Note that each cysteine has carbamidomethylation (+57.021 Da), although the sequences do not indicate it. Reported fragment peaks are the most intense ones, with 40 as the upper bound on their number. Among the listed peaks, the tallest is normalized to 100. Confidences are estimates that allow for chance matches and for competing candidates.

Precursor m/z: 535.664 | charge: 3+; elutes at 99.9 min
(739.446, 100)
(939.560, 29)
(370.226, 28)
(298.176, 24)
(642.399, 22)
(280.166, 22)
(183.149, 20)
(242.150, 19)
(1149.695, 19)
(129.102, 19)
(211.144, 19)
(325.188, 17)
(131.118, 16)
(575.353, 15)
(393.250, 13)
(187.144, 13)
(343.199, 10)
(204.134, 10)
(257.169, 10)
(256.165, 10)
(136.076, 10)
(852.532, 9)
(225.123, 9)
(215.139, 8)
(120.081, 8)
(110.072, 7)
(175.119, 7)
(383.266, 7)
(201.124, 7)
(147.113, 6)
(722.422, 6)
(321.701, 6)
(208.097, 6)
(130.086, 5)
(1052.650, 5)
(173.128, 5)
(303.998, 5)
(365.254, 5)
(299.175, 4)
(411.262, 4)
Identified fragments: 175.119 is y1; 642.399 is y5; 321.701 is y5++; 739.446 is y6; 370.226 is y6++; 852.532 is y7; 939.560 is y8; 1052.650 is y9; 1149.695 is y10; 575.353 is y10++; 242.150 is b2; 343.199 is b3; 722.422 is y6-NH3; 225.123 is b2-NH3; 325.188 is b3-H2O; 173.128 is internal-LS-CO; 183.149 is internal-IP-CO; 187.144 is internal-TI-CO; 201.124 is internal-LS; 211.144 is internal-IP; 215.139 is internal-TI; 280.166 is internal-PLS-H2O; 298.176 is internal-PLS; 411.262 is internal-IPLS
Candidate peptides: {"LQTIPLSIPPLKER": "almost certain"}
Formula: C74H129N19O20 | Monoisotopic mass: 1603.9661 Da | Share of listed intensity explained: 75% | Cleavages seen: 9 of 13 | Measured neutral mass: 1603.970 Da | Residues whose order the peaks leave open: L1-Q2, P10-E13

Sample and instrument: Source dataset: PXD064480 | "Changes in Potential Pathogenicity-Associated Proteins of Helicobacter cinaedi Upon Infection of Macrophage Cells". Taxonomy: Helicobacter cinaedi CCUG 18818 = ATCC BAA-847. The digest was prepared with trypsin. Instrument = Q Exactive HF.